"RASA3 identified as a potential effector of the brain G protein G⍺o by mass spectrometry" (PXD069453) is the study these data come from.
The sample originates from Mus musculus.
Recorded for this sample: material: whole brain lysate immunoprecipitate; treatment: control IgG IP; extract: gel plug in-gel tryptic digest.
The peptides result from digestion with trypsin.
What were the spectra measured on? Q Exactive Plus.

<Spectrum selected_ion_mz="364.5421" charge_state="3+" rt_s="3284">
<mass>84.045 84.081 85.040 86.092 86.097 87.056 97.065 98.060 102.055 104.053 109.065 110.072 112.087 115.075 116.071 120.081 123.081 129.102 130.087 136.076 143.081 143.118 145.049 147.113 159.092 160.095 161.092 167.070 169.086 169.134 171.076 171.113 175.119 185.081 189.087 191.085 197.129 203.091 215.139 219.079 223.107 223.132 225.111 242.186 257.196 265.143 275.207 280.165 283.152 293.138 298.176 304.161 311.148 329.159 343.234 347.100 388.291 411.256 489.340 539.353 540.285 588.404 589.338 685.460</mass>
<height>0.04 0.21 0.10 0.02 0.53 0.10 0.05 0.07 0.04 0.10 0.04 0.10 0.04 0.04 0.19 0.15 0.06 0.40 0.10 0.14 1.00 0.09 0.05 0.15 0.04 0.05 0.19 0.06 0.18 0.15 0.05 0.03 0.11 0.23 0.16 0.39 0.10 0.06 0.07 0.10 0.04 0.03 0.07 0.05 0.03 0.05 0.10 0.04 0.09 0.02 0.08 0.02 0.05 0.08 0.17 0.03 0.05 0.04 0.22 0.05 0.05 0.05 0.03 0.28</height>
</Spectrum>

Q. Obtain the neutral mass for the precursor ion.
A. 1090.604 Da, calculated as (m/z − 1.00728) × 3.

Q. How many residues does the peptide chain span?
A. Its length is 10 residues.

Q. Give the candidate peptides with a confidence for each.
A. SMSTPVTLKK
Confidence in the match: high
Next best: n/a

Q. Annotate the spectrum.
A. 84.08 [Imm-K-17], 86.10 [Imm-L/I], 104.05 [Imm-M], 129.10 [y1-18], 130.09 [y1-17], 147.11 [y1], 191.09 [a2], 219.08 [b2], 257.20 [y2-18], 275.21 [y2], 280.17 [internal-TPV-18], 298.18 [internal-TPV], 343.23 [y6(2+)], 388.29 [y3], 411.26 [internal-PVTL], 489.34 [y4], 539.35 [internal-PVTLK], 588.40 [y5], 685.46 [y6]

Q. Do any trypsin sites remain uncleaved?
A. missed=1; after K9.

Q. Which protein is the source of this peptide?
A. Acyl-coenzyme A thioesterase 9, mitochondrial (Acot9, Q9R0X4), residues 424 to 433 (other genes whose proteins hold it: 1).

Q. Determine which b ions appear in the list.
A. b2.